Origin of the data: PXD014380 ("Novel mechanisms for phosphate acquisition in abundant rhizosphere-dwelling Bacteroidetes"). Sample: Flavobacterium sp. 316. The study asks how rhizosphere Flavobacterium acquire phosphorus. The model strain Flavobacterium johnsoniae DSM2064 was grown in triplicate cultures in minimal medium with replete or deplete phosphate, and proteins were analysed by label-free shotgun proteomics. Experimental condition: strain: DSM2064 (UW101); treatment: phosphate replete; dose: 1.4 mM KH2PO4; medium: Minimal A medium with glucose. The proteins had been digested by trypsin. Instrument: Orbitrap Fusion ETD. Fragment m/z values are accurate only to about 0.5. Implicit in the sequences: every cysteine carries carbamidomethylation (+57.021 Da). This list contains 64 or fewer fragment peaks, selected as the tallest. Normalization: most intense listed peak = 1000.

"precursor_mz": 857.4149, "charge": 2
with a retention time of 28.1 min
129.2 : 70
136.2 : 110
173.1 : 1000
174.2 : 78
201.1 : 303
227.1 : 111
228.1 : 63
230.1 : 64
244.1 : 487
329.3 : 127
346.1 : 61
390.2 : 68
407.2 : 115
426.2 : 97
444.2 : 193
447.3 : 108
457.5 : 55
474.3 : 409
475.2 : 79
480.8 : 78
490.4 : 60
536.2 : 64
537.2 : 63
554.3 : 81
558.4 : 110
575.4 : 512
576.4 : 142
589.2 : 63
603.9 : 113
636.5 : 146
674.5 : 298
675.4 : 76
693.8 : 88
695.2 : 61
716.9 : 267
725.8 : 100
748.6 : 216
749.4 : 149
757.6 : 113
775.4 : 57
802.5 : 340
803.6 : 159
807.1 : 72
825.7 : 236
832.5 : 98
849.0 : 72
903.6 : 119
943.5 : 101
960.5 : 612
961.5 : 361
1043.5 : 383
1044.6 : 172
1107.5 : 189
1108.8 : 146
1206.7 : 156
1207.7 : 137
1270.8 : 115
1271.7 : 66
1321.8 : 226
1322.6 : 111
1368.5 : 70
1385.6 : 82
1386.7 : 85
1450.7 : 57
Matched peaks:
ion	m/z
y4	474.3
y5	575.4
y6	674.5
y7	802.5
y8	903.6
y9	960.5
y9(2+)	480.8
y10	1107.5
y10(2+)	554.3
y11	1270.8
y12	1385.6
y13(2+)	757.6
y14(2+)	807.1
b2	201.1
b3	329.3
b4	444.2
y1-H2O	129.2
y5-NH3	558.4
y9-NH3	943.5
y12-NH3	1368.5
b4-H2O	426.2
b5-H2O	589.2
a2	173.1
immonium Y	136.2
y4 iso1	475.2
y5 iso1	576.4
y6 iso1	675.4
y7 iso1	803.6
y9 iso1	961.5
y11 iso1	1271.7
y12 iso1	1386.7
Peptide matches:
* TVQDYM[+15.9949]GTQVTGNRK, 99%
Molecular formula: C70H116N22O26S
Monoisotopic mass: 1712.8152 Da
Precursor mass error: +0.0 ppm
Explained intensity: 59%
Bonds covered: 11 of 14
Protein match: GldK (pkn1_2, A0A1G5KD68)
Residues the ladder does not order: G12-K15